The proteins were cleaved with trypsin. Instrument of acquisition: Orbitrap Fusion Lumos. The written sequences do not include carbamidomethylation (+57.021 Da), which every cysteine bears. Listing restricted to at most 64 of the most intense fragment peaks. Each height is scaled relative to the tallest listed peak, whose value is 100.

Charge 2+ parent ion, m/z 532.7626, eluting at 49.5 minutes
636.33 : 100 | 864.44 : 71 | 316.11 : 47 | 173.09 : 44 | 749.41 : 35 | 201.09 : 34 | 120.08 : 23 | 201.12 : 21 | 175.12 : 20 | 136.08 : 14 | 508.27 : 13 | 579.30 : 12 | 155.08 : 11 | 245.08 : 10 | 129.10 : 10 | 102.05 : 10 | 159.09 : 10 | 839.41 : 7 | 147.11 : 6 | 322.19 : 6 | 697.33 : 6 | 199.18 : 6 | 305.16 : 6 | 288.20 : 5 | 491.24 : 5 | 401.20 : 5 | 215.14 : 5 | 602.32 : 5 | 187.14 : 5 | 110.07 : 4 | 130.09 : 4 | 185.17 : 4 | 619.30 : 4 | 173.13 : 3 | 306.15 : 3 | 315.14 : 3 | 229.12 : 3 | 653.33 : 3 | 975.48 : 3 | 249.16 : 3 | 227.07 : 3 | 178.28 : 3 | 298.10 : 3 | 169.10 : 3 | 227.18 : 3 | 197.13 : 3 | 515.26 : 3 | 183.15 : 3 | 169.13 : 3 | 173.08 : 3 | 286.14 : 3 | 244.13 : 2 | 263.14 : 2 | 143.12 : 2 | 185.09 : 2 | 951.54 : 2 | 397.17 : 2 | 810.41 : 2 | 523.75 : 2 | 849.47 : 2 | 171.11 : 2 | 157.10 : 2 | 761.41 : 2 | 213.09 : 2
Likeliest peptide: AEDIGAWFR
Match probability: 99%
Modified residues: none; Cleavages seen: 7 of 8; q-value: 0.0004; Residues the ladder does not order: A1-E2
Marked peaks:
mz,ion
636.33,y5
864.44,y7
316.11,b3
173.09,a2
749.41,y6
201.09,b2
120.08,imm(F)
201.12,int(DI-CO)
175.12,y1
508.27,y3
579.30,y4
245.08,int(ED)
102.05,imm(E)
159.09,imm(W)
322.19,y2
305.16,y2-NH3
491.24,y3-NH3
619.30,y5-NH3
315.14,int(GAW)
229.12,int(DI)
975.48,y8-H2O
227.07,int(ED-H2O)
298.10,b3-H2O
286.14,int(DIG)
143.12,int(IG-CO)
523.75,precursor-H2O^2
171.11,int(IG)